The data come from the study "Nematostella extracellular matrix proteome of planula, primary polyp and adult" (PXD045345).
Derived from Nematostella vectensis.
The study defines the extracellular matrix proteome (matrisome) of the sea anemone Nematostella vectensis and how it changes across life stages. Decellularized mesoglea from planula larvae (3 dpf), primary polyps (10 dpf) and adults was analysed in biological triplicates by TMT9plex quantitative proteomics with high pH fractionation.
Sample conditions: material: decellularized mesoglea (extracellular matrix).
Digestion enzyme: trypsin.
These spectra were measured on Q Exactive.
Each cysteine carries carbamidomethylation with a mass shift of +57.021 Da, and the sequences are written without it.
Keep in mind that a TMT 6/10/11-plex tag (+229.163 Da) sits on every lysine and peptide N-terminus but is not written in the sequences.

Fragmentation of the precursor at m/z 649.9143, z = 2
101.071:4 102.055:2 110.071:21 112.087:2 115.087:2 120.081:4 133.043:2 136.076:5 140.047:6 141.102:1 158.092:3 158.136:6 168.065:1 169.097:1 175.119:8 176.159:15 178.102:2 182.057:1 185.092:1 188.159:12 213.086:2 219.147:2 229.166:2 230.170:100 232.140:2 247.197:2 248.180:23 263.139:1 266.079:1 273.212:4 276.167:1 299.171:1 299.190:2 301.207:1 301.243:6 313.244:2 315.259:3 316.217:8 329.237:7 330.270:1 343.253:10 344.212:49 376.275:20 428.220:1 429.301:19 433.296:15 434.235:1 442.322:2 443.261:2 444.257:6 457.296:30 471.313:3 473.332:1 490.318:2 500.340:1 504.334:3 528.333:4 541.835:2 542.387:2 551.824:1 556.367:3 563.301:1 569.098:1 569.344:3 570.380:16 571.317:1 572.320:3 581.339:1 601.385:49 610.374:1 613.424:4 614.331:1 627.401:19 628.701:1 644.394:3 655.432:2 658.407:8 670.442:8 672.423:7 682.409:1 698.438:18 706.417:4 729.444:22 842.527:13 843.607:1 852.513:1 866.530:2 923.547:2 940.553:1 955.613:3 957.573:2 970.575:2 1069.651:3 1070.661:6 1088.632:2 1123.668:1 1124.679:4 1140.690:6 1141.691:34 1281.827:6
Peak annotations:
- y1 +K, 376.275
- y2 +G, 433.296
- y3 +A, 504.334
- y4 +P, 601.385
- y5 +A, 672.423
- y6 +G, 729.444
- y7 +L, 842.527
- y8 +I, 955.613
- b1 +N, 344.212
- b2 +I, 457.296
- b3 +L, 570.380
- b4 +G, 627.401
- b5 +A, 698.438
- b7 +PA, 866.530
- b8 +G, 923.547
- b4-NH3, 610.374
- a1, 316.217
- a2, 429.301
- a3, 542.387
- a5, 670.442
- int(AP-CO), 141.102
- int(AP), 169.097
- whole tag, 230.170
Call: NILGAPAGK
Match confidence: near certain, 99%
Competing matches: none
PTMs: only the fixed ones; Formula: C53[13C]8H105N13[15N]2O15; Calculated monoisotopic mass: 1297.8124 Da; Mass error: +1.3 ppm; Cleavages seen: 8 of 8; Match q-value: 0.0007; Organism: Nematostella vectensis; Order taken from the database: none